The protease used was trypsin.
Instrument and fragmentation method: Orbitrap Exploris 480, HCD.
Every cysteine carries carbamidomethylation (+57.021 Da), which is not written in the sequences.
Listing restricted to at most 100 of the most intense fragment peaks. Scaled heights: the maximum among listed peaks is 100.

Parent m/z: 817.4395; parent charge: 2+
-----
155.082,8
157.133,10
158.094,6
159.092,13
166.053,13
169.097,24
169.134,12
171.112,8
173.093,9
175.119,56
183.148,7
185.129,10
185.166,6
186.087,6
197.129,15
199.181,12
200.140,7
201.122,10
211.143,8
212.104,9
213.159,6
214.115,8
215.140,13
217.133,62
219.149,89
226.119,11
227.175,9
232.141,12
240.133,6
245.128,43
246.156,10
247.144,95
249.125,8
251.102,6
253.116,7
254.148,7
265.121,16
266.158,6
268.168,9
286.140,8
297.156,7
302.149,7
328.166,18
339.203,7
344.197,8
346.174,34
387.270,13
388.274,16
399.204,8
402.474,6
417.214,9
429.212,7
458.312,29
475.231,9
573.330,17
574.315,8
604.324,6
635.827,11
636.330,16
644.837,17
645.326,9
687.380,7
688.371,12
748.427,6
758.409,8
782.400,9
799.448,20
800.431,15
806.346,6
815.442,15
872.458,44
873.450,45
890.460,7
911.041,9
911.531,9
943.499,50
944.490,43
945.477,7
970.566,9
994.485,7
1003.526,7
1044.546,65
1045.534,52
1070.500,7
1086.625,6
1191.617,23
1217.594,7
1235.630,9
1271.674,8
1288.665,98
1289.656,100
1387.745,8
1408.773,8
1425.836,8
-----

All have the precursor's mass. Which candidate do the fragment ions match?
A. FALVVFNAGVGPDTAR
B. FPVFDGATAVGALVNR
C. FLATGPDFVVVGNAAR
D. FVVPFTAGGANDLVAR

Option D, FVVPFTAGGANDLVAR.

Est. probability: 99%
Ion assignments: 175.119 = y1; 246.156 = y2; 458.312 = y4; 573.330 = y5; 687.380 = y6; 758.409 = y7; 815.442 = y8; 872.458 = y9; 943.499 = y10; 1044.546 = y11; 1191.617 = y12; 1288.665 = y13; 644.837 = y13(2+); 1387.745 = y14; 247.144 = b2; 1289.656 = b13; 158.094 = y1-NH3; 635.827 = y13-H2O(2+); 636.330 = y13-NH3(2+); 219.149 = a2; 155.082 = internal-TA-H2O; 169.134 = internal-VP-CO; 171.112 = internal-VA; 173.093 = internal-TA; 185.166 = internal-LV-CO; 186.087 = internal-AN; 197.129 = internal-VP; 213.159 = internal-LV; 217.133 = internal-PF-CO; 245.128 = internal-PF; 249.125 = internal-FT; 328.166 = internal-PFT-H2O; 344.197 = internal-VPF; 346.174 = internal-PFT; 417.214 = internal-PFTA